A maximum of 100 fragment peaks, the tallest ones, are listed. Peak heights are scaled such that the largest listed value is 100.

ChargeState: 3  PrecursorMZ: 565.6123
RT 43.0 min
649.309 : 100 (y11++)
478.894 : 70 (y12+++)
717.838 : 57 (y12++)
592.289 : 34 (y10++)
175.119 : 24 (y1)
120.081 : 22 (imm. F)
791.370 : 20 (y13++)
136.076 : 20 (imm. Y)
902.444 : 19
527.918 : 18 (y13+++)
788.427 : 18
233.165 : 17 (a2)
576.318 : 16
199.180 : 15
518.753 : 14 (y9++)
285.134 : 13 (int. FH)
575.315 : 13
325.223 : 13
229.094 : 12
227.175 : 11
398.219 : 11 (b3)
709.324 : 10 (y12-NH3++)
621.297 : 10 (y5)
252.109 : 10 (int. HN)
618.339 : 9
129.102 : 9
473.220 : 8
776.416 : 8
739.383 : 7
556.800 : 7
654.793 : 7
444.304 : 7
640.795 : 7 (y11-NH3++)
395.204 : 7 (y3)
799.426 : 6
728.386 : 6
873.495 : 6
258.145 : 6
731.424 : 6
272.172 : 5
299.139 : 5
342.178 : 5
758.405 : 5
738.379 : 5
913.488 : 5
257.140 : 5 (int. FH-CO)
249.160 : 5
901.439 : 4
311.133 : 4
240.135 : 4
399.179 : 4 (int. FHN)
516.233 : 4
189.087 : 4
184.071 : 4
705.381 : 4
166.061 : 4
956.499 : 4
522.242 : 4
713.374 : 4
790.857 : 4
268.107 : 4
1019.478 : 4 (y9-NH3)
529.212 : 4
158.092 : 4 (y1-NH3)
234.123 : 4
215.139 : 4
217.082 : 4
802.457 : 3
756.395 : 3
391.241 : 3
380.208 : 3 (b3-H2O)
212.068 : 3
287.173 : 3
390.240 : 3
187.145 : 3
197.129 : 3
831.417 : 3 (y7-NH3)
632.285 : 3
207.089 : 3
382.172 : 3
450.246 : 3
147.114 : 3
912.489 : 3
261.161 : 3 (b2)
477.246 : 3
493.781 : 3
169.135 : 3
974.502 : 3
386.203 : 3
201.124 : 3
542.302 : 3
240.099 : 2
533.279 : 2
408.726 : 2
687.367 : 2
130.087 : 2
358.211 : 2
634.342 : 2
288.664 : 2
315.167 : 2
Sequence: IFHNFGMARPEGYR (confidence 0.99)
Modified residues: none
Theoretical neutral mass: 1693.8147 Da
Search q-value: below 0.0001
Taxon: Paracoccus denitrificans
Measured neutral mass: 1693.815 Da
Another precursor seems to contribute: LLYYPTTTR, 2+, precursor 564.31. Ions: b2 227.175, b3 390.240, y5 575.315, y6 738.379, y7 901.439

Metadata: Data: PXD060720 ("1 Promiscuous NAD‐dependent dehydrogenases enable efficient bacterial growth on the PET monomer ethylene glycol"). The sample was obtained from Paracoccus denitrificans SD1. Recorded for this sample: material: cells. Cleavage enzyme: trypsin. MS/MS on Orbitrap Exploris 480, fragmentation by HCD.